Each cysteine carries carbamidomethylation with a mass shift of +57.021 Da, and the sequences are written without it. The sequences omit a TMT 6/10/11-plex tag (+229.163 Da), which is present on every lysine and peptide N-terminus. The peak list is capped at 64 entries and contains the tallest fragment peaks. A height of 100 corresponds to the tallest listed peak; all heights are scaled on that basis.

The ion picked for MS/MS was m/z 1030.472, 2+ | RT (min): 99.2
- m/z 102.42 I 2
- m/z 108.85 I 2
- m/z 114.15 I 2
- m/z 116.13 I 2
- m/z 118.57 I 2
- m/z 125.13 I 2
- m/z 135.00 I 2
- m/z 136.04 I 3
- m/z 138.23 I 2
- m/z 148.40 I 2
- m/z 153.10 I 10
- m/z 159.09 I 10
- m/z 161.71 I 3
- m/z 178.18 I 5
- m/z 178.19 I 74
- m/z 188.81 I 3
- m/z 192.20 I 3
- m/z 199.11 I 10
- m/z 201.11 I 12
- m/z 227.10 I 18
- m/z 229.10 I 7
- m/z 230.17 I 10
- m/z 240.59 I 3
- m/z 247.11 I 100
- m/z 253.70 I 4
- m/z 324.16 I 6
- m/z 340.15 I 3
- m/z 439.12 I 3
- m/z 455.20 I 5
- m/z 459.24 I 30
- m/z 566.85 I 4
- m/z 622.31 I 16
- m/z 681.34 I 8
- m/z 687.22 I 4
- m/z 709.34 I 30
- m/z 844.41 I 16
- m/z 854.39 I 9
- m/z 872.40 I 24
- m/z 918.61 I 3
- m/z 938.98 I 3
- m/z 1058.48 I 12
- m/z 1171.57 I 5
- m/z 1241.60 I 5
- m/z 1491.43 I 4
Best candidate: NDYSYWLSTPEPMPM (0.99)
Mods: only the fixed ones
Formula: C91[13C]4H135N18[15N]O28S2
Calculated monoisotopic mass: 2058.9270 Da
Explained intensity: 65%
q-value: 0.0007
Peptide ends: one end was not made by the enzyme
Interpreted peaks: 159.09 = imm(W), 199.11 = internal TP, 227.10 = internal PE, 229.10 = y2-H2O, 230.17 = whole tag, 247.11 = y2, 324.16 = internal PEP, 455.20 = internal PEPM, 459.24 = b2, 622.31 = b3, 681.34 = a4, 709.34 = b4, 844.41 = a5, 854.39 = b5-H2O, 872.40 = b5, 1058.48 = b6, 1171.57 = b7

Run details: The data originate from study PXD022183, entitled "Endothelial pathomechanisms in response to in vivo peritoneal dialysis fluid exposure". The sample comes from Homo sapiens. The digest was prepared with trypsin. The fragmentation method was HCD, and the measurements were made on Q Exactive.